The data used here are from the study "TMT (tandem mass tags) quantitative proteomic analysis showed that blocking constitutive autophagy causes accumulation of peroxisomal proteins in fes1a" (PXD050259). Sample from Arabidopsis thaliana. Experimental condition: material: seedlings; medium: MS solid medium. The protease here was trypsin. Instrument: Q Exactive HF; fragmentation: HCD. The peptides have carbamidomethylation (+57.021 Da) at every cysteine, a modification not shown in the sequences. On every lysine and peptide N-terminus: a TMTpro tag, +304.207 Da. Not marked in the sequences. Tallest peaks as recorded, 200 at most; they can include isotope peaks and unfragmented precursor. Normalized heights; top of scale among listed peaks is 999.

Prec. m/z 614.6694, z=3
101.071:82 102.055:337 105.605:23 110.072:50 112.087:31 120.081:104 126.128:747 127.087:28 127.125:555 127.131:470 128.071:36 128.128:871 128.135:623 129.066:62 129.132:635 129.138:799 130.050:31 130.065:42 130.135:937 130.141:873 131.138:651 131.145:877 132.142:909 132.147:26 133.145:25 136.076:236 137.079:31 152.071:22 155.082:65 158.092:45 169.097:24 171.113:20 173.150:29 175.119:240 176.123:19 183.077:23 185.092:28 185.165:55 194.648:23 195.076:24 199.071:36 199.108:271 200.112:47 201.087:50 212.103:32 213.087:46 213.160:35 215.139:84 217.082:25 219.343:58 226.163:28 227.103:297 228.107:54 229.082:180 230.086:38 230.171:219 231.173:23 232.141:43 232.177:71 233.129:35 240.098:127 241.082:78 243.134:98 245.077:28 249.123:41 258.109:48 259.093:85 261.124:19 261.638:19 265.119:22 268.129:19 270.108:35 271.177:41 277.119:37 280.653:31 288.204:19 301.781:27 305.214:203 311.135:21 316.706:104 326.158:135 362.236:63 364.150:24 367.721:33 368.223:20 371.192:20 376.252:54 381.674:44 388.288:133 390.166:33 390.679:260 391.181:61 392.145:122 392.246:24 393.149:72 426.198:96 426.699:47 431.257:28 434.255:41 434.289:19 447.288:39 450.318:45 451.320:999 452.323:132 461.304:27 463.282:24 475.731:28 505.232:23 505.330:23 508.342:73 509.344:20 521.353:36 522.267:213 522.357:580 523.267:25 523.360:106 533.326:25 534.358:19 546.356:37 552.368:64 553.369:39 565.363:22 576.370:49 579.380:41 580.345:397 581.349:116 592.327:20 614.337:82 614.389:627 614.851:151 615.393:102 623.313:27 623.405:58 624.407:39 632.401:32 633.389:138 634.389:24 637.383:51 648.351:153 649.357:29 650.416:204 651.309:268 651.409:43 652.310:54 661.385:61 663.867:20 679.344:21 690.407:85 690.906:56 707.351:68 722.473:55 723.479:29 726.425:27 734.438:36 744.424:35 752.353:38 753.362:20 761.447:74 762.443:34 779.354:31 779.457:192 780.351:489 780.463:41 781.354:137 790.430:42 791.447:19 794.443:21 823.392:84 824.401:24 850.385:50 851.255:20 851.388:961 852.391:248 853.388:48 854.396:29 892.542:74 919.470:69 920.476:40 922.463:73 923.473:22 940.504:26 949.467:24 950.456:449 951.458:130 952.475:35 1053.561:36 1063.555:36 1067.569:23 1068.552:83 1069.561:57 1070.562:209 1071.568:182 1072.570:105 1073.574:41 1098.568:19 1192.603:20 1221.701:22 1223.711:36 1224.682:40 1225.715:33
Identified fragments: 451.32 = y1, 226.16 = y1++, 522.36 = y2, 650.42 = y3, 779.46 = y4, 892.54 = y5, 362.24 = b1, 522.27 = b2, 651.31 = b3, 780.35 = b4, 851.39 = b5, 950.46 = b6, 434.29 = y1-NH3, 505.33 = y2-NH3, 632.40 = y3-H2O, 633.39 = y3-NH3, 761.45 = y4-H2O, 623.31 = a3, 752.35 = a4, 823.39 = a5, 922.46 = a6, 171.11 = AV internal, 183.08 = EA-H2O internal, 185.17 = VI-CO internal, 201.09 = EA internal, 213.16 = VI internal, 215.14 = IE-CO internal, 240.10 = EQ-H2O internal, 241.08 = EE-H2O internal, 243.13 = IE internal, 258.11 = EQ internal, 259.09 = EE internal, 371.19 = IEQ internal, 101.07 = immonium Q, 102.06 = immonium E, 305.21 = tag ion, 126.13 = reporter, 127.13 = reporter, 127.13 = reporter, 128.13 = reporter, 128.14 = reporter, 129.13 = reporter, 129.14 = reporter, 130.14 = reporter, 130.14 = reporter, 131.14 = reporter, 131.15 = reporter, 132.14 = reporter, 132.15 = reporter, 133.15 = reporter, 452.32 = y1 M+1, 523.27 = b2 M+1, 523.36 = y2 M+1, 634.39 = y3-NH3 M+1, 652.31 = b3 M+1, 753.36 = a4 M+1, 762.44 = y4-H2O M+1, 780.46 = y4 M+1, 781.35 = b4 M+1, 824.40 = a5 M+1, 852.39 = b5 M+1, 853.39 = b5 M+2, 854.40 = b5 M+3, 923.47 = a6 M+1, 951.46 = b6 M+1
Candidates:
#1 GCEEAVIEQAK - high
Modifications: only the fixed ones
Share of listed intensity explained: 66%